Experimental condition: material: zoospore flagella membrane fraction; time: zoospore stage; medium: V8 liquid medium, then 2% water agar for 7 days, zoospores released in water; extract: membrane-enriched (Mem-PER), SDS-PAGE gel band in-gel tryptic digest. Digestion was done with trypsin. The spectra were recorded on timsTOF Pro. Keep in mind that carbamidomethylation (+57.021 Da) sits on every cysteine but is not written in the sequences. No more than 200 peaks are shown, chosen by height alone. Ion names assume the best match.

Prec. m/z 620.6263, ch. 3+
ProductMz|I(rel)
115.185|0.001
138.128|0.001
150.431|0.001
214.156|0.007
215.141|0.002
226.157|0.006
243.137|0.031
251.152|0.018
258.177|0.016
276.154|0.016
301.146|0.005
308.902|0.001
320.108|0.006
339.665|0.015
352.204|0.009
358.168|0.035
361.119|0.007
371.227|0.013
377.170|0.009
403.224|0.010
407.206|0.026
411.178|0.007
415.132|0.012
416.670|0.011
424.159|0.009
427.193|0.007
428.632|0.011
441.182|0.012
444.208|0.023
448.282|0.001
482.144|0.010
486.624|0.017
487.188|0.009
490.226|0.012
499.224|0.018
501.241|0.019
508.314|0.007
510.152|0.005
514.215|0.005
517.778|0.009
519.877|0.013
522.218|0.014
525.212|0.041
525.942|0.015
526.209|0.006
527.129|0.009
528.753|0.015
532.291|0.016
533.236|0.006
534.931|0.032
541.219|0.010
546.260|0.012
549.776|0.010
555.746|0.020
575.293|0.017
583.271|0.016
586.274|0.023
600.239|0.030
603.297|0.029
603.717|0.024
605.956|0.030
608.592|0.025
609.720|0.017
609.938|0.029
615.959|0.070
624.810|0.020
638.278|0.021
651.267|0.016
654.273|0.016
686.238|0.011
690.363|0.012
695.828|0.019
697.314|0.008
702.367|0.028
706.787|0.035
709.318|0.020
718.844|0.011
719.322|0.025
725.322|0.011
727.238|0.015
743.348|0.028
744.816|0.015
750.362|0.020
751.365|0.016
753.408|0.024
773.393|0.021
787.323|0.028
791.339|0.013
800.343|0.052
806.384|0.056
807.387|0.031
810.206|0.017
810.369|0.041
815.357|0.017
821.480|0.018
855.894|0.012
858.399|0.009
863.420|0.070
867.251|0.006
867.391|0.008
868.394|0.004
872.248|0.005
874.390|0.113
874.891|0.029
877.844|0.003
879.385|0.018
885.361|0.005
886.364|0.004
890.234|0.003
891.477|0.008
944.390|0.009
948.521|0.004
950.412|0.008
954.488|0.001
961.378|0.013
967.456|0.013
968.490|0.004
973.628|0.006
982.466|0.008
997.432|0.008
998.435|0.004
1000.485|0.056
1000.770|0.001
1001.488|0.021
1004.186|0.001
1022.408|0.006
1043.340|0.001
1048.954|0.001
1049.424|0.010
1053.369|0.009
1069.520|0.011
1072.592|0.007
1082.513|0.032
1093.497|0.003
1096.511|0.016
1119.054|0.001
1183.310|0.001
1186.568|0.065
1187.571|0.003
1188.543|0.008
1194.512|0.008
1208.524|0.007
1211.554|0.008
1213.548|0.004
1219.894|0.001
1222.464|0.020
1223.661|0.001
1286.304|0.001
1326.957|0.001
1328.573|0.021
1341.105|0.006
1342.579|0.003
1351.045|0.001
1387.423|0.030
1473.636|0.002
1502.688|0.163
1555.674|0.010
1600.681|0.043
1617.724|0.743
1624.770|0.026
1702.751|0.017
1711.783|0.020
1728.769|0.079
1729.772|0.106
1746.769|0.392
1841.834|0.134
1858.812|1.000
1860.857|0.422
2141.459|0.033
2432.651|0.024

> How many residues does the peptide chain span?
Residue count: 15.

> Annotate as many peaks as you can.
276.154 y(2) | 522.218 y(4) | 651.267 y(5) | 863.420 y(7) | 1000.485 y(8) | 1186.568 y(9) | 1502.688 y(12) | 1617.724 y(13) | 1746.769 y(14) | 243.137 b(2) | 358.168 b(3) | 997.432 b(8) | 499.224 b(8)(2+) | 982.466 y(8)-18 | 743.348 y(12)-17(2+) | 1600.681 y(13)-17 | 1728.769 y(14)-18 | 1729.772 y(14)-17 | 490.226 b(8)-18(2+) | 1093.497 b(9)-17 | 215.141 a(2) | 998.435 b(8) isotope | 1001.488 y(8) isotope | 1187.571 y(9) isotope

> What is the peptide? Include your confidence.
LEDNTTWHLVEDMEK, firm, 99%

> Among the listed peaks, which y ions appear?
y2, y4, y5, y7, y8, y9, y12, y13 and y14.

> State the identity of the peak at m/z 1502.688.
The annotation at m/z 1502.688 is y(12), which stands for the last 12 residues (NTTWHLVEDMEK), charge 1+.

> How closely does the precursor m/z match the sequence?
Since the calculated m/z is 620.6209, the error works out to +8.8 ppm.